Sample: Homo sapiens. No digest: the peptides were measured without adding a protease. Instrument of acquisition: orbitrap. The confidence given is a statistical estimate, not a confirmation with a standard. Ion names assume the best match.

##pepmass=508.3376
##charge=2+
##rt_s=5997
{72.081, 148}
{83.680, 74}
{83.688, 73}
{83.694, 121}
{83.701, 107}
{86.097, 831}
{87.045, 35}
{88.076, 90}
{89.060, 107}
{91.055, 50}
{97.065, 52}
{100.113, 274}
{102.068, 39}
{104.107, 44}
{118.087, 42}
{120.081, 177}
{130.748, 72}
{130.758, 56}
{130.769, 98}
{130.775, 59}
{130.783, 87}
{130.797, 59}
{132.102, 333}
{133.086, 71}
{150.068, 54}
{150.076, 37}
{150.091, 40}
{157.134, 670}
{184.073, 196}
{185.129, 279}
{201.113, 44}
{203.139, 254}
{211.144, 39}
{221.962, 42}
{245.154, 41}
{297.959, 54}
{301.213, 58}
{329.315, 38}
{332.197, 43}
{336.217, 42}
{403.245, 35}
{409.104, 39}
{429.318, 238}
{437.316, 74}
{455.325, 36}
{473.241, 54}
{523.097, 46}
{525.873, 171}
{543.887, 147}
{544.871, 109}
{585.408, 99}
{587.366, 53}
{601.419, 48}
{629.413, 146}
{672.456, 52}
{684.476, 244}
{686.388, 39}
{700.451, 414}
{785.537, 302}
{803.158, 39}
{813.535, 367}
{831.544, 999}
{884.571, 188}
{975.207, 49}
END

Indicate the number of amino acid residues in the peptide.
It has 9 residues.

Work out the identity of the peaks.
- y1 +L, 132.102
- y2 +A, 203.139
- y5 +RLL, 585.408
- y6 +V, 684.476
- y7 +F, 831.544
- b2 +AL, 185.129
- b3 +F, 332.197
- b5 +VR, 587.366
- b6 +L, 700.451
- b7 +L, 813.535
- b8 +A, 884.571
- a2, 157.134
- a6, 672.456
- a7, 785.537
- internal-FVR, 403.245
- Imm-V, 72.081
- Imm-L/I, 86.097
- Imm-F, 120.081

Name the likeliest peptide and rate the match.
ALFVRLLAL
Match probability: 0.99

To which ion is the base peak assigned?
The peak at m/z 831.544 comes from y7, that is, the last 7 residues (FVRLLAL), charge 1+.

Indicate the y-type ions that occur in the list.
y1, y2, y5, y6 and y7.

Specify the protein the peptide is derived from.
Transforming growth factor-beta-induced protein ig-h3 (TGFBI, Q15582), residues 2 to 10.